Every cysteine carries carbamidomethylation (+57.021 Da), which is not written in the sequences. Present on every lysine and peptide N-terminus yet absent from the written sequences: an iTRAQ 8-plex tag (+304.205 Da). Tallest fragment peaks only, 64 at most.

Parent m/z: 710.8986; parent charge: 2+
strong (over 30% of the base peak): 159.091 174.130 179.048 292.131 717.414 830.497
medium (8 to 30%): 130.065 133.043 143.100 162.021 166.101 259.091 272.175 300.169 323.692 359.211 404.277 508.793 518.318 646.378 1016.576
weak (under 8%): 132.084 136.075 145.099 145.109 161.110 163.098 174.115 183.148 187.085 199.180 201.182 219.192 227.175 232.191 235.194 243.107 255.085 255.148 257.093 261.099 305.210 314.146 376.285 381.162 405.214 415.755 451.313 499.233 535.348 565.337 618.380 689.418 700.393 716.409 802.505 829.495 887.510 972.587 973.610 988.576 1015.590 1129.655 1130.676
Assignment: VNQAIWLLC
Probability correct: 99%
Lower-ranked matches: none close
PTMs: only the fixed ones
Formula: C58[13C]7H105N16[15N]O16S
Mass error: -1.7 ppm
Intensity explained: 63%
Backbone bonds with an ion: 8 of 8
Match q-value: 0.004
Observed mass: 1419.783 Da
Specificity: one end was not made by the enzyme
Residues the ladder does not order: none
Marked peaks: 179.048 (y_1), 159.091 (immonium W), 830.497 (b_5), 717.414 (b_4), 292.131 (y_2), 646.378 (b_3), 404.277 (b_1), 1016.576 (b_6), 133.043 (immonium C(cam)), 300.169 (int IW), 518.318 (b_2), 272.175 (int IW-CO), 689.418 (a_4), 305.210 (intact tag), 802.505 (a_5), 1129.655 (b_7), 199.180 (int LL-CO), 988.576 (a_6), 618.380 (a_3), 243.107 (int NQ), 405.214 (y_3), 700.393 (b_4-NH3), 227.175 (int LL), 376.285 (a_1), 314.146 (int NQA)

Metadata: Proteolysis: trypsin. Instrument | Q Exactive.